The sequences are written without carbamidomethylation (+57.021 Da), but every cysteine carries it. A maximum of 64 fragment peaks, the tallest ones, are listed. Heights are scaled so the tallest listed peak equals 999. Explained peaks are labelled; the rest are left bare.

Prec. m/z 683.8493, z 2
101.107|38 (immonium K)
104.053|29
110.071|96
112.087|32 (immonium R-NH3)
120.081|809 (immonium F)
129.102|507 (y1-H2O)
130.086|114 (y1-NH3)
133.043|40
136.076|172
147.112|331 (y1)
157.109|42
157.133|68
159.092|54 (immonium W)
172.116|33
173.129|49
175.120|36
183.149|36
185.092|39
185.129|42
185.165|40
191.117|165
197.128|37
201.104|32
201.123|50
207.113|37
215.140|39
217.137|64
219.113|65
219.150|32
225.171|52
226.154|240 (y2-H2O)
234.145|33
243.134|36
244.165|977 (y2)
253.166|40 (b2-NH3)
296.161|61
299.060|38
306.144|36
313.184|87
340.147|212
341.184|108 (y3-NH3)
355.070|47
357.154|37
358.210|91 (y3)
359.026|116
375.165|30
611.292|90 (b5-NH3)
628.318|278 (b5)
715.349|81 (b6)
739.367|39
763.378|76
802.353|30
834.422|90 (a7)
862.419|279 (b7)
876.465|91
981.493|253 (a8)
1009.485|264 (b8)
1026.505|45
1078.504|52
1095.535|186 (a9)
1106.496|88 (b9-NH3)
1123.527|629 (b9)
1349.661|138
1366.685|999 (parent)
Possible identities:
* RLWGDSFFNPK 0.99
Mods: none; Elemental formula: C65H91N17O16; Precursor mass error: +0.8 ppm; Share of listed intensity explained: 72%; Backbone bonds with an ion: 6 of 10; Neutral mass: 1365.684 Da; Residues the ladder does not order: R1-D5

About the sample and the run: Source species: Saccharomycopsis capsularis. Cells scraped from YM agar after 24 days; Preomics iST lysis, LysC/trypsin digestion, optional iST fractionation; C18 nanoLC (60 or 180 min gradient) on Q Exactive, data-dependent top-12 HCD. The sample: strain: NRRL Y-17639; genotype: tRNA-Leu(CAG) deletion; material: cells; treatment: sporulation condition; medium: YM agar; time: 24 days at 25 °C. Digestion: trypsin. Acquired on Q Exactive. The software merged each recognised isotope cluster into one peak at charge 1.